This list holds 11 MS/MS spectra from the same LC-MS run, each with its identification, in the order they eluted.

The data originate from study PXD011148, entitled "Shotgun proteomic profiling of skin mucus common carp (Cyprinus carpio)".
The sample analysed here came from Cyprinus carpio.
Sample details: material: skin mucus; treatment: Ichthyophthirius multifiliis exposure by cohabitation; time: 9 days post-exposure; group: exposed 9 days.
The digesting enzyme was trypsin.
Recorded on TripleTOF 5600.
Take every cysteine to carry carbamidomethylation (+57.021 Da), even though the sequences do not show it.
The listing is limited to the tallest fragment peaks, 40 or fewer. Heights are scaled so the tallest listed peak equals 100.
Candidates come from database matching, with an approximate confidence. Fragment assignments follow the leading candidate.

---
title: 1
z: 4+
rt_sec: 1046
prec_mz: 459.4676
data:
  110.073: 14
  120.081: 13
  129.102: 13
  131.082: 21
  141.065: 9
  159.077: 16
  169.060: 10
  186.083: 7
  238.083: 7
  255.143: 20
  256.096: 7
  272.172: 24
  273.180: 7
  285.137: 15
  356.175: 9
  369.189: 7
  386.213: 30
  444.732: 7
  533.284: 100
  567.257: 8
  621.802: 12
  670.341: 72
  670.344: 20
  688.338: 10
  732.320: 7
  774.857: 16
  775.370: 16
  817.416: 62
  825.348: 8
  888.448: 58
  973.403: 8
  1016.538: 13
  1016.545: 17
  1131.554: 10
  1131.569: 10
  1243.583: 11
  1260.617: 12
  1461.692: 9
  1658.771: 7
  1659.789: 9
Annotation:
- y2 +PR, 272.172
- y3 +N, 386.213
- y4 +F, 533.284
- y5 +H, 670.341
- y6 +F, 817.416
- y7 +A, 888.448
- y7++, 444.732
- y8 +K, 1016.545
- y9 +D, 1131.569
- y10 +E, 1260.617
- y12 +SN, 1461.692
- y13++ +S, 774.857
- b2 +TG, 159.077
- y2-NH3, 255.143
- y3-NH3, 369.189
- y10-NH3, 1243.583
- y10-H2O++, 621.802
- y14-H2O, 1658.771
- b2-H2O, 141.065
- a2, 131.082
- int. FH, 285.137
- int. AFH, 356.175
- imm H, 110.073
- imm F, 120.081
Best candidate: TGQSSNEDKAFHFNPR, 99%
Precursor neutral mass: 1833.841 Da

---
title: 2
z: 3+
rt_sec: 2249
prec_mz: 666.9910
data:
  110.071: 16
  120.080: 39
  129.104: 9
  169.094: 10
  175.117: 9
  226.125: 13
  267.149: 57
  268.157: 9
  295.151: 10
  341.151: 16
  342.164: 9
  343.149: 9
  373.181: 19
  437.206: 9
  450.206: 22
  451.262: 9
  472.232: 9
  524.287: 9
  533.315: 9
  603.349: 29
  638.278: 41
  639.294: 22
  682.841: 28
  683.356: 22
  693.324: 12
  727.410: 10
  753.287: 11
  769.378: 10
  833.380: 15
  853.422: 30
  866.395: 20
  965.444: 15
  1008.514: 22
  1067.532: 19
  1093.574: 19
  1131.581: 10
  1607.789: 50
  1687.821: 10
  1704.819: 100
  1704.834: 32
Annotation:
- y1 +R, 175.117
- y5, 638.278
- y7 +ID, 866.395
- y8 +V, 965.444
- y9 +K, 1093.574
- y11++ +DR, 682.841
- y14 +AGD, 1607.789
- y15 +P, 1704.834
- y15-NH3, 1687.821
- a2, 267.149
- imm F, 120.080
Best candidate: FFPAGDDRKVIDYNGER, 90%
Precursor neutral mass: 1997.951 Da

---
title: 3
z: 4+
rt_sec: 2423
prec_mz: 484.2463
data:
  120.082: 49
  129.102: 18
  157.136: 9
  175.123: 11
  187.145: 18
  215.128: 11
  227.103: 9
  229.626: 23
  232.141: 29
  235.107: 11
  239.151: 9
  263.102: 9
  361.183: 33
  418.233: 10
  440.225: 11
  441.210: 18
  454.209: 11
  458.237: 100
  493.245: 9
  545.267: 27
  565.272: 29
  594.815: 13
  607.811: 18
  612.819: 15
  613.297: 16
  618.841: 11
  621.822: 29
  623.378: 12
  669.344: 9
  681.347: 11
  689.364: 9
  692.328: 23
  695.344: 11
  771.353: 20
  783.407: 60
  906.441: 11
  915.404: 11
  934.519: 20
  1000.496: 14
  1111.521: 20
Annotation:
- y2 +GR, 232.141
- y3 +E, 361.183
- y4 +P, 458.237
- y5 +S, 545.267
- y6 +F, 692.328
- b9, 915.404
- b11++ +IT, 565.272
- b12++ +I, 621.822
- b13++ +F, 695.344
- y4-H2O, 440.225
- y4-NH3, 441.210
- b11-H2O, 1111.521
- b12-H2O++, 612.819
- b12-NH3++, 613.297
- int. PE, 227.103
- int. FS, 235.107
- int. FD, 263.102
- imm F, 120.082
Best candidate: GSSAGFDRHITIFSPEGR, 90%
Precursor neutral mass: 1932.956 Da

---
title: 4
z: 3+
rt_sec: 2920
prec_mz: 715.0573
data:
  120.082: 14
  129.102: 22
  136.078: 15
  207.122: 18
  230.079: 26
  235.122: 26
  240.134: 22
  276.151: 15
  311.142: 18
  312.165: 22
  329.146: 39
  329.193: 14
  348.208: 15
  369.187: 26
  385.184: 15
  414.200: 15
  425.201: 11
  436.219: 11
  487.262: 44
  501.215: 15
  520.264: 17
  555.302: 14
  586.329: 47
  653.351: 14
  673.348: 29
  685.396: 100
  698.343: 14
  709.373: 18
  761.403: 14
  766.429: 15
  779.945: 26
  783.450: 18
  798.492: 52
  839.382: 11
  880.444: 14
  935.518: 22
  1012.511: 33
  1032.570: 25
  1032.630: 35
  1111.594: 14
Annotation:
- y3 +PGR, 329.193
- y5 +GT, 487.262
- y6 +V, 586.329
- y7 +V, 685.396
- y8 +I, 798.492
- y15++, 779.945
- b2 +ND, 230.079
- b3 +V, 329.146
- b9, 1012.511
- b10 +V, 1111.594
- b12++ +PH, 673.348
- y3-NH3, 312.165
- b8-NH3, 880.444
- prec-NH3+++, 709.373
- int. PH, 235.122
- int. QADV, 414.200
Best candidate: NDVQKLQADVPHIVVGTPGR, 99%
Precursor neutral mass: 2142.150 Da

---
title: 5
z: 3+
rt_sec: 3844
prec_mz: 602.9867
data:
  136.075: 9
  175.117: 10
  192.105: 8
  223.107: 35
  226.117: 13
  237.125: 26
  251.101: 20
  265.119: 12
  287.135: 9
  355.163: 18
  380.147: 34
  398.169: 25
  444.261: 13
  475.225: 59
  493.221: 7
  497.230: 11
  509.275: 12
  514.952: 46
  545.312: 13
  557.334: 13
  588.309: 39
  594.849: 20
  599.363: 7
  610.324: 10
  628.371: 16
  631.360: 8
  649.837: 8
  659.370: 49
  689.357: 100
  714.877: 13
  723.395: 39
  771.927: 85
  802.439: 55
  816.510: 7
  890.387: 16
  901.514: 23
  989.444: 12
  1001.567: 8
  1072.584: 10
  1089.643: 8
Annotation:
- y1 +R, 175.117
- y7, 816.510
- y10++ +AMA, 545.312
- y11++ +V, 594.849
- y12++ +E, 659.370
- y13++ +Q, 723.395
- y14++ +P, 771.927
- y14+++, 514.952
- b2 +YT, 265.119
- y5-NH3, 599.363
- y9-NH3, 1001.567
- y10-NH3, 1072.584
- y13-NH3++, 714.877
- a2, 237.125
- int. PQE, 355.163
- imm Y, 136.075
Best candidate: YTPQEVAMATVTALRR, 90%
Precursor neutral mass: 1805.938 Da

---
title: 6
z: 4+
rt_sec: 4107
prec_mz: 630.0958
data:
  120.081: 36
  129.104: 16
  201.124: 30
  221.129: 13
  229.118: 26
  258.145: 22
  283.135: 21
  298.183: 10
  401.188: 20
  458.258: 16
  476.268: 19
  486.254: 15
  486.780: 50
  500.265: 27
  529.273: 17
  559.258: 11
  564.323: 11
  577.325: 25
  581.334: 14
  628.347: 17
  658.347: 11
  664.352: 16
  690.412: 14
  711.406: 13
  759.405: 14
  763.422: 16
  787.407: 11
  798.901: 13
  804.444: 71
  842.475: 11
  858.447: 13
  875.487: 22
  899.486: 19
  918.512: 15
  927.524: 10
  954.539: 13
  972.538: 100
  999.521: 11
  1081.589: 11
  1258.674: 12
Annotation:
- y4, 476.268
- y5 +T, 577.325
- y6 +L, 690.412
- y7 +N, 804.444
- y8 +A, 875.487
- y9 +P, 972.538
- y9++, 486.780
- b2 +VE, 229.118
- b5 +TGV, 486.254
- y1-H2O, 129.104
- y4-H2O, 458.258
- y7-NH3, 787.407
- y8-NH3, 858.447
- y9-H2O, 954.539
- b6-H2O, 581.334
- a2, 201.124
- int. TGV, 258.145
- int. PGM[Oxidation]V, 401.188
- imm F, 120.081
Best candidate: VETGVLKPGM[Oxidation]VVTFAPANLTTEVK, 90%
Precursor neutral mass: 2516.354 Da

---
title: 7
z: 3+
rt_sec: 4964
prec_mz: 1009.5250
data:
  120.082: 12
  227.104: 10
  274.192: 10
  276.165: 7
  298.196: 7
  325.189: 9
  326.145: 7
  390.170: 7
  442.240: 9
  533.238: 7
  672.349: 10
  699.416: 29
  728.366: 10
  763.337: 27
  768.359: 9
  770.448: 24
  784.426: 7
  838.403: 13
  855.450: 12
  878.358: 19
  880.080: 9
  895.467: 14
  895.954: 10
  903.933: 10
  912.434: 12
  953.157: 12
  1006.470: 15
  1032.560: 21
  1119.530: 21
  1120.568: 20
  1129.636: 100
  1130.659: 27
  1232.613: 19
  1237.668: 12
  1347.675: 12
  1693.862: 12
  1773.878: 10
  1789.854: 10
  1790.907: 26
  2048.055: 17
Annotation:
- y2 +VR, 274.192
- y6, 763.337
- y7 +D, 878.358
- y8 +K, 1006.470
- y9 +L, 1119.530
- y10 +L, 1232.613
- y15, 1789.854
- b4, 325.189
- b12, 1237.668
- y14-NH3++, 838.403
- imm F, 120.082
Best candidate: AVGPEITKNDLVPAFQNLLKDCEAEVR, 90%
Precursor neutral mass: 3025.553 Da

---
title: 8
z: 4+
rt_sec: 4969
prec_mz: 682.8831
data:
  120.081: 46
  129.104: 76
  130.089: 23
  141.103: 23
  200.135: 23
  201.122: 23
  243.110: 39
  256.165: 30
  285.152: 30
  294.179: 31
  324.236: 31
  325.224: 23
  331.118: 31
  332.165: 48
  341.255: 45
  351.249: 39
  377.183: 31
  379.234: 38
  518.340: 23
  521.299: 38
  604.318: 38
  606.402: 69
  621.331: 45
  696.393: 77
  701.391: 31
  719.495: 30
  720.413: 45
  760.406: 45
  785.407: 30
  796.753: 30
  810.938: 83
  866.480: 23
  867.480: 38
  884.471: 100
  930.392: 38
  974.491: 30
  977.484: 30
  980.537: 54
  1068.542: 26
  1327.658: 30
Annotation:
- y2 +FK, 294.179
- y10++, 604.318
- y12++ +AL, 696.393
- y13++ +Q, 760.406
- y14++ +T, 810.938
- y15++ +F, 884.471
- y21+++, 796.753
- b3 +LKV, 341.255
- b6 +PPA, 606.402
- b7 +I, 719.495
- y1-NH3, 130.089
- b5-NH3, 518.340
- int. NQ, 243.110
- int. KVP, 325.224
- int. QFT, 377.183
- int. PPAI, 379.234
- int. PPAINQ, 621.331
- imm F, 120.081
Best candidate: LKVPPAINQFTQALDRQTATQLFK, 90%
Precursor neutral mass: 2727.503 Da

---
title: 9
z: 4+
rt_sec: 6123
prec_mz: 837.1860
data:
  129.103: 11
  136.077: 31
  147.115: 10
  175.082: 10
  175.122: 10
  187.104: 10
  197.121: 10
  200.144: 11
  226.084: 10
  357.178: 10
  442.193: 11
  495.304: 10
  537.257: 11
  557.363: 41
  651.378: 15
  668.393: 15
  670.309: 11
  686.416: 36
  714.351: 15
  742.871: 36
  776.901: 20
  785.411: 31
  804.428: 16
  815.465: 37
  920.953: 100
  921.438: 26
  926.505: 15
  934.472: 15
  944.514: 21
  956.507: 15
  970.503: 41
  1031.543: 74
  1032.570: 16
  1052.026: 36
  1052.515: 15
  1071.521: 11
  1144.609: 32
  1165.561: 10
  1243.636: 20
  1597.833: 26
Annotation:
- y1 +R, 175.122
- y6, 686.416
- y7 +E, 815.465
- y8 +E, 944.514
- y9 +S, 1031.543
- y10 +L, 1144.609
- b8, 934.472
- b9 +H, 1071.521
- b12++ +LEN, 714.351
- b13++ +G, 742.871
- b14 +I, 1597.833
- b16++ +QD, 920.953
- b17++ +V, 970.503
- b18++ +Y, 1052.026
- y8-H2O, 926.505
- int. LEN, 357.178
- imm Y, 136.077
Best candidate: SFFLRPGEHLENGIQDVYVLSEEEGLVLR, 99%
Precursor neutral mass: 3344.715 Da

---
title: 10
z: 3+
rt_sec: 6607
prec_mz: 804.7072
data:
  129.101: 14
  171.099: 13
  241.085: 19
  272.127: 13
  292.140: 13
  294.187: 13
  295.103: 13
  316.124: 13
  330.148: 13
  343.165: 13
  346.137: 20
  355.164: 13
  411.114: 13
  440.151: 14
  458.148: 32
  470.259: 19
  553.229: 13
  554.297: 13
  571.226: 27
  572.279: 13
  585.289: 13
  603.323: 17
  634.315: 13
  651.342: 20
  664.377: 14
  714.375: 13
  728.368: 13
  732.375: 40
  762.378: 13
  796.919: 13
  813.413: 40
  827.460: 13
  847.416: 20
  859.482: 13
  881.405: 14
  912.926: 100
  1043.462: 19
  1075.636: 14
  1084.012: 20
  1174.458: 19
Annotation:
- y6, 651.342
- y8 +DD, 881.405
- y13++, 732.375
- y15++ +DD, 847.416
- y16++ +M, 912.926
- y19++ +DNL, 1084.012
- y1-H2O, 129.101
- y6-NH3, 634.315
- b5-NH3, 458.148
- b6-NH3, 571.226
- b11-NH3, 1174.458
- int. DGV, 272.127
Best candidate: GSTDNLMDDIERAIDDGVNSFK, 90%
Precursor neutral mass: 2411.100 Da

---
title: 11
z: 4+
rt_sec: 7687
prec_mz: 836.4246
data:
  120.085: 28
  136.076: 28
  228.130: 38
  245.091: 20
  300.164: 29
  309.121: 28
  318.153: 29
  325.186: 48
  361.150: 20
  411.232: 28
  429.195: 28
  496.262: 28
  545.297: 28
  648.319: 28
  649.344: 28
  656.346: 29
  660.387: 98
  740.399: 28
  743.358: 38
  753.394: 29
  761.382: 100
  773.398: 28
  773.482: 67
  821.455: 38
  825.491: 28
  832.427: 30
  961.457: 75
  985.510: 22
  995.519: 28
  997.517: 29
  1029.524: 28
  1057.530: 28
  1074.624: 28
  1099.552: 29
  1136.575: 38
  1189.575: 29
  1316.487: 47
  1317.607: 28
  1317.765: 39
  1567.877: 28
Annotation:
- y5, 660.387
- y6 +I, 773.482
- y9 +STL, 1074.624
- y11 +KD, 1317.765
- y13 +SY, 1567.877
- b7, 761.382
- b8 +A, 832.427
- b9 +E, 961.457
- b11 +LD, 1189.575
- b12 +Q, 1317.607
- b7-H2O, 743.358
- b10-NH3, 1057.530
- imm Y, 136.076
Best candidate: KAFDDAIAELDQLTEDSYKDSTLIMQLLR, 90%
Precursor neutral mass: 3341.669 Da